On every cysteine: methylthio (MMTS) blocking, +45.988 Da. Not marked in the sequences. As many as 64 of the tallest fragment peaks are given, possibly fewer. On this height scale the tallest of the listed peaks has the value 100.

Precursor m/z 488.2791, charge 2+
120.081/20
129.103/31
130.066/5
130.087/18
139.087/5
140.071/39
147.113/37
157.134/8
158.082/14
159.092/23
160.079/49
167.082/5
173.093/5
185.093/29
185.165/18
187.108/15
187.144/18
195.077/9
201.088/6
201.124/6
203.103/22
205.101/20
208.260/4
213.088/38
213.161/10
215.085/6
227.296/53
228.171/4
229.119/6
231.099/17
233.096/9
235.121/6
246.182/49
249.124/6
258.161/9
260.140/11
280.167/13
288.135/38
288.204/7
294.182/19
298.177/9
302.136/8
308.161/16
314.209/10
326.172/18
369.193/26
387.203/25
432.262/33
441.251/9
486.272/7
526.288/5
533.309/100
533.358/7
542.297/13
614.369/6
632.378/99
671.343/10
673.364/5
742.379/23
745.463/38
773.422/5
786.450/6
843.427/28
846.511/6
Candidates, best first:
* ETIVTWVK (99%)
Formula: C46H74N10O13 | Calculated mass: 974.5437 Da | Mass error: -0.0 ppm | Backbone bonds with an ion: 7 of 7 | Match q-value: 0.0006 | Measured neutral mass: 974.544 Da | Order not shown by the fragments: none
Marked peaks:
mz,ion
129.103,y1-H2O
130.087,y1-NH3
147.113,y1
159.092,imm. W
185.165,int(IV-CO)
201.124,int(VT)
203.103,a2
213.088,b2-H2O
213.161,int(IV)
228.171,y2-H2O
231.099,b2
246.182,y2
260.140,int(TW-CO)
288.135,int(TW)
314.209,int(TIV)
326.172,b3-H2O
369.193,int(VTW-H2O)
387.203,int(VTW)
432.262,y3
486.272,int(VTWV)
526.288,b5-H2O
533.309,y4
614.369,y5-H2O
632.378,y5
745.463,y6
846.511,y7

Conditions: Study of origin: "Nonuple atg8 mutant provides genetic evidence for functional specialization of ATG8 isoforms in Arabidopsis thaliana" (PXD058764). The sample is from Arabidopsis thaliana. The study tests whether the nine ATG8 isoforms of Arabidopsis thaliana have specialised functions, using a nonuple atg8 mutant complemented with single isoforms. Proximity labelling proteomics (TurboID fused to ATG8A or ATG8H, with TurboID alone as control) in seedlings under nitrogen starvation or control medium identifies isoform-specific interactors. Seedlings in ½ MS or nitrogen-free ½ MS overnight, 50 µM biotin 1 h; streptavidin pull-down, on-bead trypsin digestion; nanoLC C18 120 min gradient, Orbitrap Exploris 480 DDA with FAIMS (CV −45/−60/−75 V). The sample: strain: Col-0; material: seedlings, 7-day-old; extract: streptavidin pull-down of biotinylated proteins, on-bead trypsin digest. For digestion, trypsin was used. The spectra come from Orbitrap Exploris 480, and fragmentation was by HCD.